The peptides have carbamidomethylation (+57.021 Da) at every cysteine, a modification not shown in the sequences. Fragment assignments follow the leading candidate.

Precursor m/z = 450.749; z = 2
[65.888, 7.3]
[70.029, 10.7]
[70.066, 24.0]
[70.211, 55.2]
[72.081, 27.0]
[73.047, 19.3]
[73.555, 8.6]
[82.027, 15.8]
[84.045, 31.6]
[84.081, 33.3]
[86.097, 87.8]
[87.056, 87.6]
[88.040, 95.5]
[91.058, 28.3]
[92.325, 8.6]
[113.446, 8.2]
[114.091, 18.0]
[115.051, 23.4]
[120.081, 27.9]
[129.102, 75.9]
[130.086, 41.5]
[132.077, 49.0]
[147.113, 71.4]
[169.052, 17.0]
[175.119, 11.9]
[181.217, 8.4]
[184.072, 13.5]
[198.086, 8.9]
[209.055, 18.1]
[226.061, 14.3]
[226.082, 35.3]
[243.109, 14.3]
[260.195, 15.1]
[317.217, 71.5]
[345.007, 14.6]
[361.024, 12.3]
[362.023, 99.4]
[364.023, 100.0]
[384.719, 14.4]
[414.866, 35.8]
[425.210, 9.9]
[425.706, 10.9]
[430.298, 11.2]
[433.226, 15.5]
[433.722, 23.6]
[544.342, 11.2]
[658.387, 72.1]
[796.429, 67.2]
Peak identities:
| m/z | ion |
|---|---|
| 86.097 | immonium L/I |
| 87.056 | a1 |
| 129.102 | y1-H2O |
| 658.387 | y6 |
| 317.217 | y3 |
| 147.113 | y1 |
| 130.086 | y1-NH3 |
| 226.082 | b2-NH3 |
| 84.081 | immonium K-NH3 |
| 84.045 | immonium Q-NH3 |
| 260.195 | y2 |
| 243.109 | b2 |
| 544.342 | y5 |
| 430.298 | y4 |
Best hit: NQNNLGLK
Assignment confidence: very high, 99%
Modified residues: none
Intensity explained: 42%
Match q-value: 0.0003
From protein: 3',5'-cyclic-nucleotide phosphodiesterase (SAMN05444388_101726, A0A1M5H6N7)
Location: 300-307
Neutral mass: 899.483 Da
Stretches of unproven order: N1-Q2

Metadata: The sample derives from Flavobacterium johnsoniae. Sample conditions: strain: CJ1827 (streptomycin-resistant derivative of ATCC 17061); material: cell lysate; medium: Casitone Yeast Extract (CYE); extract: anti-GFP co-immunoprecipitation after DSSO cross-linking. Proteins were digested with trypsin. Mass spectrometer: Q Exactive Plus. Fragment m/z values are singly charged equivalents where a charge could be assigned, and as recorded otherwise.